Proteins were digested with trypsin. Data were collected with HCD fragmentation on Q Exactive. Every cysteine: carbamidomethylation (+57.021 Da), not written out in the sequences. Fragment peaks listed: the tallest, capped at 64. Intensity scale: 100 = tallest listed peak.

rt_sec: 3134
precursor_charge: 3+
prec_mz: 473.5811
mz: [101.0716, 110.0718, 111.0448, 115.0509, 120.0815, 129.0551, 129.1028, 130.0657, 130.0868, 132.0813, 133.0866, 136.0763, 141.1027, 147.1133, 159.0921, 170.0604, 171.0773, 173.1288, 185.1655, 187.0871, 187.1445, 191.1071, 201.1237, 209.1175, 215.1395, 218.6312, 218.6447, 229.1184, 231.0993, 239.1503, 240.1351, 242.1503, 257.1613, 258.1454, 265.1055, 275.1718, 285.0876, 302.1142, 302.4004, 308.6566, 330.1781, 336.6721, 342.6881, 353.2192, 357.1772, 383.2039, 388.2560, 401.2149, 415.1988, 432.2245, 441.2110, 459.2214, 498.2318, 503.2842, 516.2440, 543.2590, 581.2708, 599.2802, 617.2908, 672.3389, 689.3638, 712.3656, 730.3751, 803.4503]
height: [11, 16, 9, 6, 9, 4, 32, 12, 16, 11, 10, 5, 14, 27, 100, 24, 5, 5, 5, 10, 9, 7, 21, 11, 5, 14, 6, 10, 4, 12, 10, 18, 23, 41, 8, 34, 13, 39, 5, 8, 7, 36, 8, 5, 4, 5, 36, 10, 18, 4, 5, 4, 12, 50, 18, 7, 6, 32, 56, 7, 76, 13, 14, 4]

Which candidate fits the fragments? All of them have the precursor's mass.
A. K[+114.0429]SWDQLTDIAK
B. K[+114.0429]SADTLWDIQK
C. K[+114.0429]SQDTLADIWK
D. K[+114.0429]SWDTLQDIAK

Option B. Matches among the b and y ions: 2 for A, 10 for B, 2 for C and 2 for D.

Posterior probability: 0.99
Annotated peaks: 159.0921 Imm-W, 689.3638 y5, 617.2908 b5, 503.2842 y4, 258.1454 y2-17, 302.1142 internal WD, 336.6721 y5-17(2+), 388.2560 y3, 275.1718 y2, 129.1028 y1-18, 599.2802 b5-18, 147.1133 y1, 257.1613 y2-18, 201.1237 internal DI-28, 516.2440 b4, 415.1988 internal LWD, 242.1503 internal IQ, 130.0868 y1-17, 730.3751 b6, 712.3656 b6-18, 498.2318 b4-18, 101.0716 Imm-Q, 401.2149 b3, 229.1184 internal DI, 187.1445 internal TL-28, 672.3389 y5-17, 543.2590 internal WDIQ, 330.1781 b2, 383.2039 b3-18, 215.1395 internal TL, 357.1772 b6-17(2+)